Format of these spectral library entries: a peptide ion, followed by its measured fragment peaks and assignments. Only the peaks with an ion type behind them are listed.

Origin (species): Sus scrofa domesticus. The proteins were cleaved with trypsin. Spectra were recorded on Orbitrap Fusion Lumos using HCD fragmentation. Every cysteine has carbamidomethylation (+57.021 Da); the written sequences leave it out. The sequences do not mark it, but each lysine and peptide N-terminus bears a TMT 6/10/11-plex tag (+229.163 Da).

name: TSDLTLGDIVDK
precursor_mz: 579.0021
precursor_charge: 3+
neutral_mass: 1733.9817
mz: [171.112, 187.144, 201.123, 215.139, 229.118, 230.170, 286.139, 303.222, 331.217, 376.275, 387.187, 418.250, 491.302, 515.265, 533.276, 572.360, 590.370, 618.365, 646.360, 703.455, 719.413, 729.397, 747.408, 818.481, 832.496, 842.481, 860.491, 875.502, 917.513, 1014.528, 1032.539]
i: [2.7, 7.3, 9.1, 3.7, 1.8, 40.5, 14.4, 2.1, 8.7, 74.5, 2.5, 5.2, 81.8, 2.7, 100.0, 2.3, 80.4, 4.4, 51.7, 9.4, 11.3, 56.2, 65.6, 5.2, 3.6, 3.2, 7.9, 10.7, 7.2, 3.1, 66.8]
annotation: ["internal-LG", "internal-LT-CO", "internal-DL-CO", "internal-LT", "internal-DL", "intact tag", "internal-LGD", "a1", "b1", "y1", "internal-TLGD", "b2", "y2", "b3-H2O", "b3", "y3-H2O", "y3", "a4", "b4", "y4", "a5", "b5-H2O", "b5", "y5", "a6", "b6-H2O", "b6", "y6", "b7", "b8-H2O", "b8"]
Est. probability: 99%

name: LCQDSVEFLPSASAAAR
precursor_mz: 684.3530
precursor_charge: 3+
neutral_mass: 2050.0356
mz: [120.081, 157.097, 167.082, 175.119, 185.092, 230.170, 315.259, 343.255, 365.696, 475.262, 503.285, 546.300, 631.344, 633.332, 712.373, 713.359, 718.380, 730.384, 746.371, 805.408, 815.392, 833.403, 843.468, 904.476, 914.460, 932.471, 990.536, 1033.518, 1061.513, 1180.587, 1208.581]
i: [34.1, 5.2, 5.6, 22.6, 5.6, 74.9, 13.2, 26.6, 5.1, 7.5, 18.9, 13.1, 9.1, 22.6, 8.0, 5.0, 6.4, 100.0, 42.0, 5.8, 24.3, 43.3, 6.9, 11.6, 5.0, 23.9, 6.1, 9.0, 47.3, 6.0, 6.6]
annotation: ["F immonium", "internal-PS-CO", "internal-PS-H2O", "y1", "internal-PS", "intact tag", "a1", "b1", "y8²⁺", "y5", "b2", "y6", "b3", "y7", "y8-H2O", "y8-NH3", "a4", "y8", "b4", "a5", "b5-H2O", "b5", "y9", "a6", "b6-H2O", "b6", "y10", "a7", "b7", "a8", "b8"]
Est. probability: 99%

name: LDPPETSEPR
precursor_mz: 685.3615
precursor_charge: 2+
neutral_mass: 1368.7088
mz: [158.092, 175.119, 195.113, 227.102, 230.170, 254.161, 255.145, 272.172, 310.139, 315.259, 324.155, 328.150, 343.254, 425.203, 458.282, 512.235, 555.334, 589.294, 641.278, 815.389, 894.432, 912.441]
i: [8.7, 33.9, 3.7, 5.5, 100.0, 3.7, 23.0, 83.5, 3.1, 17.5, 7.5, 3.3, 17.6, 5.2, 92.7, 3.0, 9.9, 10.9, 9.6, 4.5, 5.1, 52.2]
annotation: ["y1-NH3", "y1", "internal-PP", "internal-PE", "intact tag", "y2-H2O", "y2-NH3", "y2", "internal-DPP", "a1", "internal-PPE", "internal-PET", "b1", "internal-PPET", "b2", "internal-PPETS", "b3", "y5", "internal-PPETSE", "y7", "y8-H2O", "y8"]
Est. probability: 99%

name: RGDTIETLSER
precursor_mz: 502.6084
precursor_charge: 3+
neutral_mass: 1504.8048
mz: [158.092, 175.119, 230.170, 279.663, 330.187, 391.193, 451.250, 466.240, 492.770, 504.277, 541.293, 558.319, 605.325, 642.341, 716.357, 734.367, 948.498]
i: [11.2, 37.6, 100.0, 71.2, 13.7, 16.1, 21.4, 20.3, 9.1, 12.2, 24.6, 8.0, 18.7, 18.4, 8.1, 26.8, 9.7]
annotation: ["y1-NH3", "y1", "intact tag", "b3²⁺", "b4²⁺", "y3", "b6²⁺", "y8-NH3²⁺", "b7-H2O²⁺", "y4", "b3-NH3", "b3", "y5", "b4-NH3", "y6-H2O", "y6", "y8"]
Est. probability: 99%

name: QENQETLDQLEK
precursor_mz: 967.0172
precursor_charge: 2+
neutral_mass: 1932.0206
mz: [230.170, 231.097, 244.092, 258.108, 330.166, 330.234, 358.229, 372.152, 376.276, 459.277, 487.272, 487.309, 505.319, 573.318, 584.286, 601.315, 618.403, 701.378, 729.373, 729.434, 746.463, 830.422, 841.388, 858.415, 861.489, 931.467, 941.453, 942.435, 959.464, 974.571, 1072.551, 1075.621, 1170.547, 1187.576]
i: [100.0, 2.7, 5.9, 5.4, 2.9, 22.3, 35.0, 3.6, 26.7, 8.4, 23.1, 2.8, 14.8, 5.4, 3.9, 18.3, 10.2, 15.5, 18.9, 10.0, 11.2, 9.6, 4.9, 20.4, 4.2, 5.9, 3.1, 4.7, 11.8, 4.2, 3.9, 2.9, 6.1, 15.8]
annotation: ["intact tag", "internal-ET", "internal-EN", "internal-QE", "internal-TLD", "a1", "b1", "internal-ENQ", "y1", "a2", "b2", "y2-H2O", "y2", "a3", "b3-NH3", "b3", "y3", "a4", "b4", "y4-NH3", "y4", "a5", "b5-NH3", "b5", "y5", "a6", "b6-H2O", "b6-NH3", "b6", "y6", "b7", "y7", "b8-NH3", "b8"]
Est. probability: 99%

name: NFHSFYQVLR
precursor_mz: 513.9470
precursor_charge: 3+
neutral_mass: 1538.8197
mz: [110.071, 120.081, 136.076, 158.092, 175.119, 200.139, 207.113, 225.098, 228.134, 230.170, 235.107, 271.176, 283.144, 288.203, 292.129, 311.139, 314.674, 316.218, 344.213, 349.184, 358.190, 370.245, 387.271, 391.197, 398.170, 422.719, 431.724, 439.197, 463.287, 491.282, 497.319, 498.303, 526.230, 600.345, 628.341, 661.366, 678.392, 697.362, 715.372, 825.460, 894.482, 912.492]
i: [70.6, 20.3, 24.1, 9.9, 34.0, 4.9, 15.5, 3.1, 4.2, 26.7, 5.3, 10.9, 5.6, 9.7, 26.0, 3.7, 22.6, 11.1, 74.1, 28.7, 29.0, 4.7, 10.6, 7.2, 4.2, 7.8, 4.7, 6.4, 62.5, 100.0, 4.8, 9.9, 2.8, 8.6, 9.9, 2.9, 39.4, 3.6, 5.9, 21.5, 3.0, 28.8]
annotation: ["H immonium", "F immonium", "Y immonium", "y1-NH3", "y1", "internal-QV-CO", "internal-SF-CO", "internal-HS", "internal-QV", "intact tag", "internal-SF", "y2-NH3", "internal-FY-CO", "y2", "internal-YQ", "internal-FY", "b3²⁺", "a1", "b1", "b4-H2O²⁺", "b4²⁺", "y3-NH3", "y3", "internal-YQV", "internal-SFY", "b5-H2O²⁺", "b5²⁺", "internal-FYQ", "a2", "b2", "y4-H2O", "y4-NH3", "internal-SFYQ", "a3", "b3", "y5-NH3", "y5", "b4-H2O", "b4", "y6", "y7-H2O", "y7"]
Est. probability: 99%